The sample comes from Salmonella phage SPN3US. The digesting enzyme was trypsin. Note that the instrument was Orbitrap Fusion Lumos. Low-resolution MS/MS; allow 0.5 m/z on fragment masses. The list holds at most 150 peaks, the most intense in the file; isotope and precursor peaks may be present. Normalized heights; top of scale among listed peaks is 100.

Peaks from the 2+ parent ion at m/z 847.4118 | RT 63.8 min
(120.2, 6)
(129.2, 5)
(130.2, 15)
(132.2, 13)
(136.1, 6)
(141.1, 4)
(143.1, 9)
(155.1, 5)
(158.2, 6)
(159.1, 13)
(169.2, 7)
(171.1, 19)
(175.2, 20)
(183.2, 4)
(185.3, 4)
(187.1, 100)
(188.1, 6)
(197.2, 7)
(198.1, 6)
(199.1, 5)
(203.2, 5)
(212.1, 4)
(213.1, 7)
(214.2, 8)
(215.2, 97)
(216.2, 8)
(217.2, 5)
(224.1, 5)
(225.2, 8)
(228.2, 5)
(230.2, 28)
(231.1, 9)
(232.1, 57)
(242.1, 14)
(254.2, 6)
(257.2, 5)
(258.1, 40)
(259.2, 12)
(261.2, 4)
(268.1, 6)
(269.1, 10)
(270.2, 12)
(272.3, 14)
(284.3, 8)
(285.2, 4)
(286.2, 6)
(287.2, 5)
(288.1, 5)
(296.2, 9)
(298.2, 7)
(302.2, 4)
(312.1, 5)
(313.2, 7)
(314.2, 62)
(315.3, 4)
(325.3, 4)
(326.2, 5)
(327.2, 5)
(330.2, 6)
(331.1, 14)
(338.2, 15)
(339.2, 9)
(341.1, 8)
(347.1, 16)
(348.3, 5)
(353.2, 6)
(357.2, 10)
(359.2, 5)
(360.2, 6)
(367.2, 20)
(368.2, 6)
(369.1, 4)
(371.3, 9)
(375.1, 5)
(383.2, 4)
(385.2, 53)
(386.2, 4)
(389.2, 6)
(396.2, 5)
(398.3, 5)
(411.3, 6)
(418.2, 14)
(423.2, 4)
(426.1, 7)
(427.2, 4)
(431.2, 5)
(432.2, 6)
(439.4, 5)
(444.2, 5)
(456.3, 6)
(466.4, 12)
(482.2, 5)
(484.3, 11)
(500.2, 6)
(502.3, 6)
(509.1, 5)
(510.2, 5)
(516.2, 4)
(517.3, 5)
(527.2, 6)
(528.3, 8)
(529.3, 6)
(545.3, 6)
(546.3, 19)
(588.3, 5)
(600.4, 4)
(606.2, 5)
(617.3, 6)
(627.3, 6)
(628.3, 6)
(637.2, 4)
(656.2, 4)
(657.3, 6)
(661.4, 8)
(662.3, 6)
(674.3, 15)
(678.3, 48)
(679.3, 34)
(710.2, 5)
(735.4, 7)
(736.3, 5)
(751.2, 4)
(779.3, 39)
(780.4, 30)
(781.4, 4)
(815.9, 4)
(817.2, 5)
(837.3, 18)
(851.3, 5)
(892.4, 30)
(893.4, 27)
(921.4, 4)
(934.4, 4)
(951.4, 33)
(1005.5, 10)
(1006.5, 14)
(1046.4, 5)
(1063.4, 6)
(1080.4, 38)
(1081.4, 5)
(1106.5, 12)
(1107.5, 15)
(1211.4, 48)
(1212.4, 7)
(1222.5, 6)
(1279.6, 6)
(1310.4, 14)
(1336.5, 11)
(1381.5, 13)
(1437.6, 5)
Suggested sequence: AWTGGDTLLTPNEYR (99%)
Molecular formula: C75H112N20O25; Theoretical neutral mass: 1692.8107 Da; Mass error: -1.0 ppm; Intensity explained: 17%; Cleavages seen: 9 of 14; From protein: Putative virion structural protein 6 (SPN3US_0062, G5DEF5); Species: Salmonella phage; Order taken from the database: A1-W2, G4-D6, P11-E13
Peak annotations:
m/z 136.1: imm Y
m/z 159.1: imm W
m/z 175.2: y_1
m/z 230.2: a_2
m/z 258.1: b_2
m/z 331.1: a_3
m/z 338.2: y_2
m/z 341.1: b_3-H2O
m/z 359.2: b_3
m/z 588.3: b_6
m/z 678.3: y_5
m/z 779.3: y_6
m/z 892.4: y_7
m/z 1005.5: y_8
m/z 1106.5: y_9